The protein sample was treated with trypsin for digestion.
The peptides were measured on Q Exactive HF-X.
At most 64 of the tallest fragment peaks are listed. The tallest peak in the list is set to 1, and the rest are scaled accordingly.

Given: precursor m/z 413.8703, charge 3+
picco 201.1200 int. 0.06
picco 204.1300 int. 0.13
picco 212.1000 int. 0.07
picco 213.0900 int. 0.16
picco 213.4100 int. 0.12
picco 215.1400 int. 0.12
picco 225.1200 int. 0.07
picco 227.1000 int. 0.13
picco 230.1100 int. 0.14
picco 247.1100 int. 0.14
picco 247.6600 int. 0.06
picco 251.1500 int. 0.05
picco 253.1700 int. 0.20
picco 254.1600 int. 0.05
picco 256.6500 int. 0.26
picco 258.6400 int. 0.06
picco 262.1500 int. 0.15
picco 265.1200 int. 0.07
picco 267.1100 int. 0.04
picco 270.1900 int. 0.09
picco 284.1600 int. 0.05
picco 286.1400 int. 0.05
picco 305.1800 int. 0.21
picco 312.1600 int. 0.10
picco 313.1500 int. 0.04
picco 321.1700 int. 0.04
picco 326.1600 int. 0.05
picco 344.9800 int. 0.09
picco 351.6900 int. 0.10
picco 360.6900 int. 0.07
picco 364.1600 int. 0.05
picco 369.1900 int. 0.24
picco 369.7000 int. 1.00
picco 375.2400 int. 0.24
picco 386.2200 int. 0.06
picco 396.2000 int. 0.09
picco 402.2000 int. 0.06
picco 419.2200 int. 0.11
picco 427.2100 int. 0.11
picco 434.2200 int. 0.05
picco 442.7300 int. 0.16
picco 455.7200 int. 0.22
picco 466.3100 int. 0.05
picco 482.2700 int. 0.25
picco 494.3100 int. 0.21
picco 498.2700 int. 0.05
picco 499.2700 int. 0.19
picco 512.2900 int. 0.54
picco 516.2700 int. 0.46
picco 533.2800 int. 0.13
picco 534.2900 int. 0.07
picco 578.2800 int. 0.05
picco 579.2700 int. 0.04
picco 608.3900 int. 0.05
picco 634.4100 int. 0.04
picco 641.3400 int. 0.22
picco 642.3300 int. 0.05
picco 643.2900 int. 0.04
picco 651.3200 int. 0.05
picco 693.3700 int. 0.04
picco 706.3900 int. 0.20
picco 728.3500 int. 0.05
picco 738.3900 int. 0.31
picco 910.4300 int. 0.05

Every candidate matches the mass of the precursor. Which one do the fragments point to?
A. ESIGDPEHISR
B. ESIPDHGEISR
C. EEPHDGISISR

A: ESIGDPEHISR.

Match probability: 99%
Fragment ions: 256.6500 (y4(2+)), 262.1500 (y2), 286.1400 (int. IGD), 312.1600 (b3-18), 321.1700 (y5(2+)), 360.6900 (y6-18(2+)), 364.1600 (int. PEH), 369.7000 (y6(2+)), 375.2400 (y3), 427.2100 (y7(2+)), 455.7200 (y8(2+)), 512.2900 (y4), 641.3400 (y5), 738.3900 (y6), 910.4300 (y8)